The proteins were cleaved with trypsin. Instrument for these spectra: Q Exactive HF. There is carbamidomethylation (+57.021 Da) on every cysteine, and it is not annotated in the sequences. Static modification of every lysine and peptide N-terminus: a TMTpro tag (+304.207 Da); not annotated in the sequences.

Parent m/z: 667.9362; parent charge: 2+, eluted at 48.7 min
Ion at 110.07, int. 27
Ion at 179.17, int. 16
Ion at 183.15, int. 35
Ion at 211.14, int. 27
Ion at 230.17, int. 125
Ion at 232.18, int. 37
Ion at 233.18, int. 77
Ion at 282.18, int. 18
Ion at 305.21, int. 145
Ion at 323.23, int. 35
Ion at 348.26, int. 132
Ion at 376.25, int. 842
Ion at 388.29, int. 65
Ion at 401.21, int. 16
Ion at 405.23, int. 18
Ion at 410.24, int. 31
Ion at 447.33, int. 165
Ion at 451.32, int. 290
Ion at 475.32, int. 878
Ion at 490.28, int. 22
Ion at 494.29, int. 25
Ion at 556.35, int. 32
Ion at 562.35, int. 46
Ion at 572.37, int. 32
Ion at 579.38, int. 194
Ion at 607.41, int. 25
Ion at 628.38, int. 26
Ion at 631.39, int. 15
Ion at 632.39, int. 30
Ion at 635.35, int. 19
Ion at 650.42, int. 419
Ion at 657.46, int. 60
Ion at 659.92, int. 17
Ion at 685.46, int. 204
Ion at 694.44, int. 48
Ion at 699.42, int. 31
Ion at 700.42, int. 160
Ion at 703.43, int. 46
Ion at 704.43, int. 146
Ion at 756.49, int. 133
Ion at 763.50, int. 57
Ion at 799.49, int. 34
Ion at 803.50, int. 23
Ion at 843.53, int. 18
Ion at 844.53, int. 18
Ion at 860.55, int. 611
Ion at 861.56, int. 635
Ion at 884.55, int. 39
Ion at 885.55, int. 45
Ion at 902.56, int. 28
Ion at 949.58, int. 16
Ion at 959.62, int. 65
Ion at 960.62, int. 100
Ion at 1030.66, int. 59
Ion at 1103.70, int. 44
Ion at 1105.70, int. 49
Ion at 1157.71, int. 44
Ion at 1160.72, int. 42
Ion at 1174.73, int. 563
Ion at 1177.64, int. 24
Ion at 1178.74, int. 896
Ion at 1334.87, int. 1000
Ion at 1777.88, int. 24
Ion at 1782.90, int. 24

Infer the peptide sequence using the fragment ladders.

The uncharged mass of the precursor at m/z 667.9362 (2+) is 1333.858 Da.

Series: y; read from: C-terminus; start: water plus a proton (19.018):
y1 451.32: +432.30 = K(+304.21)
y2 579.38: +128.06 = Q
y3 650.42: +71.04 = A
y4 763.50: +113.08 = L/I
y5 860.55: +97.05 = P
y6 959.62: +99.07 = V
Final y -> MH+: 375.25 = A with the terminal +304.21

b series, read from the N-terminus, starting from a proton (1.007):
b1 376.25: +375.24 = A with the terminal +304.21
b2 475.32: +99.07 = V
b3 572.37: +97.05 = P
b4 685.46: +113.09 = L/I
b5 756.49: +71.03 = A
b6 884.55: +128.06 = Q
Between the last b ion and the whole peptide (MH+ - H2O): 432.30 = K(+304.21)

Result: AVPIAQK, 1333.858 Da (calculated). Note that the steps do not separate L from I.

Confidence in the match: near certain, 99%
Explained peaks: 183.15 PI-CO internal, 211.14 PI internal, 282.18 PIA internal, 305.21 whole tag, 348.26 a1, 376.25 b1, 410.24 PIAQ internal, 447.33 a2, 451.32 y1, 475.32 b2, 562.35 y2-NH3, 572.37 b3, 579.38 y2, 650.42 y3, 657.46 a4, 685.46 b4, 756.49 b5, 763.50 y4, 843.53 y5-NH3, 844.53 y5-NH3 isotope, 860.55 y5, 861.56 y5 isotope, 884.55 b6, 959.62 y6, 1334.87 p